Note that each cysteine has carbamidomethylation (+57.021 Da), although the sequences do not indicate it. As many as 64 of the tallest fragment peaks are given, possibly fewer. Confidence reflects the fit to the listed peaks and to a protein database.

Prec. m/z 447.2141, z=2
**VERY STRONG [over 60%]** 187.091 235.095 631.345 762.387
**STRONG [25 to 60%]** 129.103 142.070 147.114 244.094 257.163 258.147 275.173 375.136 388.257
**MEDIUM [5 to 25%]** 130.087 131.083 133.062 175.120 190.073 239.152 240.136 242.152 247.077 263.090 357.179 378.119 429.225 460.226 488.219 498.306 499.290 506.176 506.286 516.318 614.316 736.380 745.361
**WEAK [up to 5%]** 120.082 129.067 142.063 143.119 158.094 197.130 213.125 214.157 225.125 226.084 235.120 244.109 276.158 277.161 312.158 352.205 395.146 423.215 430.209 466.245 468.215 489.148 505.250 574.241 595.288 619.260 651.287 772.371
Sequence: MMDQIQK
Confidence: 99%
Alternatives: none
Molecular formula: C36H64N10O12S2
Calculated mass: 892.4147 Da
Precursor mass error: -1.1 ppm
Cleavages seen: 6 of 6
Species: Trichoplusia ni
Neutral mass: 892.414 Da
Stretches of unproven order: none
Fragment matches: y1-H2O 129.103, y1-NH3 130.087, y1 147.114, internal QI-CO 214.157, a2 235.095, internal QI 242.152, internal DQ 244.094, internal MD 247.077, y2-H2O 257.163, y2-NH3 258.147, b2 263.090, y2 275.173, internal DQI 357.179, internal MDQ 375.136, b3 378.119, y3 388.257, internal MDQI 488.219, b4-NH3 489.148, y4-H2O 498.306, y4-NH3 499.290, b4 506.176, y4 516.318, y5-NH3 614.316, b5 619.260, y5 631.345, y6-NH3 745.361, y6 762.387

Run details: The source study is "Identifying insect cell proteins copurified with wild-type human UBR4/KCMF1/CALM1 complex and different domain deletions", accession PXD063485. The sample originates from Trichoplusia ni. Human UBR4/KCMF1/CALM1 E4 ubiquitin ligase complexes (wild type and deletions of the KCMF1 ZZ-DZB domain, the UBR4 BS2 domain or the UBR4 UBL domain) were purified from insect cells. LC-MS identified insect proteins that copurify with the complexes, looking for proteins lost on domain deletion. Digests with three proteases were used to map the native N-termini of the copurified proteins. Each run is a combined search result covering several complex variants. Sample details: strain: High Five cells; material: purified recombinant human UBR4/KCMF1/CALM1 complex with copurified insect proteins; extract: HisTrap affinity and size-exclusion purification. The sample was digested using trypsin. Spectra were recorded on Orbitrap Exploris 480 using HCD fragmentation.